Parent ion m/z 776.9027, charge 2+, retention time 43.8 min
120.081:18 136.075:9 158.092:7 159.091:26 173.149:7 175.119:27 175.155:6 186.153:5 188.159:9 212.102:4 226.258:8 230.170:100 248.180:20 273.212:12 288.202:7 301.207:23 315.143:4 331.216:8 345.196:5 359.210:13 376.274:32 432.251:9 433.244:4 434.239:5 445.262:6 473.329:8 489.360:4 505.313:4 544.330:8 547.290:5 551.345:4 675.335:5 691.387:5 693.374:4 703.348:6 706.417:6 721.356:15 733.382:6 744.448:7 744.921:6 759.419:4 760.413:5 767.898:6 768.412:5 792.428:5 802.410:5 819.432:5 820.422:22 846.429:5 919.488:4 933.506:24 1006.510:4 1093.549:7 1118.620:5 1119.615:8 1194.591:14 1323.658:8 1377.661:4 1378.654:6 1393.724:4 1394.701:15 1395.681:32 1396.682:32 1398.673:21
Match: (+229.16)-ETSSSVLWQMR (prob. 99%)
Molecular formula: C64[13C]4H110N17[15N]O21S
Calculated monoisotopic mass: 1551.7918 Da
Precursor mass error: -0.6 ppm
Matched intensity: 43%
Bond coverage: 8 of 10
From protein: Integrator complex subunit 2 (INTS2, Q9H0H0)
Protein positions: 330-340
Protein's organism: Homo sapiens
Order not shown by the fragments: W8-M10
Peak labels:
158.092  y1-NH3
159.091  Imm-W
175.119  y1
230.170  cleaved tag
331.216  a1
359.210  b1
547.290  b3
703.348  b5-H2O
721.356  b5
733.382  y5
767.898  parent-H2O 2+
792.428  a6
802.410  b6-H2O
820.422  b6
919.488  y7
933.506  b7
1006.510  y8
1093.549  y9
1194.591  y10

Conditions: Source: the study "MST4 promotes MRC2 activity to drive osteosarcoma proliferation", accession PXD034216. Sample from Homo sapiens. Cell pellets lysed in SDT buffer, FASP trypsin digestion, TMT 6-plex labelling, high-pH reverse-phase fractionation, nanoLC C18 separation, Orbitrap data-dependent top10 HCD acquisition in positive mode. Recorded for this sample: strain: SaOS-2; material: osteosarcoma cells; tmt mix: MST4 overexpression and empty vector control, three replicates each. Proteins were cut into peptides with trypsin. Peptides were fragmented with HCD and the spectra were recorded on Orbitrap Fusion.